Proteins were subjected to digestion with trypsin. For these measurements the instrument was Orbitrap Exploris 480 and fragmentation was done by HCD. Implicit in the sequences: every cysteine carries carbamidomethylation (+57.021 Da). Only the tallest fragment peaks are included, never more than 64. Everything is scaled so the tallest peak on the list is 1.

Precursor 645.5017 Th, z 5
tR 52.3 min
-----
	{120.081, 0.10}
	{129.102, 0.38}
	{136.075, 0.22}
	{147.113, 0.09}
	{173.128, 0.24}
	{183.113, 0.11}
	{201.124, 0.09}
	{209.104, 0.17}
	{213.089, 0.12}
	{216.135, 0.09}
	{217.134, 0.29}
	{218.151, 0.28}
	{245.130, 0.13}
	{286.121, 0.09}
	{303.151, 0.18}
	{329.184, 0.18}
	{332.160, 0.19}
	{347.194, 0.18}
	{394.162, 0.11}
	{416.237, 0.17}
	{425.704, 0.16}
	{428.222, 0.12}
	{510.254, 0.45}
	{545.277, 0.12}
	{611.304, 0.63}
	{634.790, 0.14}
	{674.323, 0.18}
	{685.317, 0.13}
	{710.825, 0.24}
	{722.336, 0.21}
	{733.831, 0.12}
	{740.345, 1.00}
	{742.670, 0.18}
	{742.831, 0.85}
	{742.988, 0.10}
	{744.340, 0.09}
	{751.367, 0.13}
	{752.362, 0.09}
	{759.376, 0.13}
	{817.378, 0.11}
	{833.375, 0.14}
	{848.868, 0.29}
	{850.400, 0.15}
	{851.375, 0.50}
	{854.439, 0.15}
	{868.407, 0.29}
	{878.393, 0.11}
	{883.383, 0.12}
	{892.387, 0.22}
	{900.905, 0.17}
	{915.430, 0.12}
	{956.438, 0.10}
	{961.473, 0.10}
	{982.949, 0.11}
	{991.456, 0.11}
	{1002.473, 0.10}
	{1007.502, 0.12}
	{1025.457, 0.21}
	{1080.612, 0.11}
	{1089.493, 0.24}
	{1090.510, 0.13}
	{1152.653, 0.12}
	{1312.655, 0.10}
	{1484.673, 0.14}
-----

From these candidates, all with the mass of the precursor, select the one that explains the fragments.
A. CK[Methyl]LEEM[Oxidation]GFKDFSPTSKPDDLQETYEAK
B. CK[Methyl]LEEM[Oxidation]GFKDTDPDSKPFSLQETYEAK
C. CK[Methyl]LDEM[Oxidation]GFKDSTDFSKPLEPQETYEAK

Candidate B.

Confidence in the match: 90%
Annotation: 120.081 is Imm-F, 129.102 is y1-H2O, 136.075 is Imm-Y, 147.113 is y1, 201.124 is y2-NH3, 213.089 is int DP, 216.135 is int SK, 217.134 is int PF-CO, 218.151 is y2, 245.130 is int PF, 286.121 is b2-NH3, 303.151 is b2, 329.184 is y3-H2O, 347.194 is y3, 394.162 is int ETY, 416.237 is b3, 425.704 is y7-H2O^2, 510.254 is y4, 545.277 is b4, 611.304 is y5, 634.790 is b10^2, 674.323 is b5, 685.317 is b11^2, 722.336 is y6-H2O, 733.831 is b12-H2O^2, 740.345 is y6, 742.831 is b12^2, 848.868 is b14^2, 850.400 is y7-H2O, 851.375 is y7-NH3, 868.407 is y7, 878.393 is b7, 883.383 is b15-H2O^2, 892.387 is b15^2, 956.438 is b16^2, 1025.457 is b8, 1312.655 is y11, 1484.673 is b12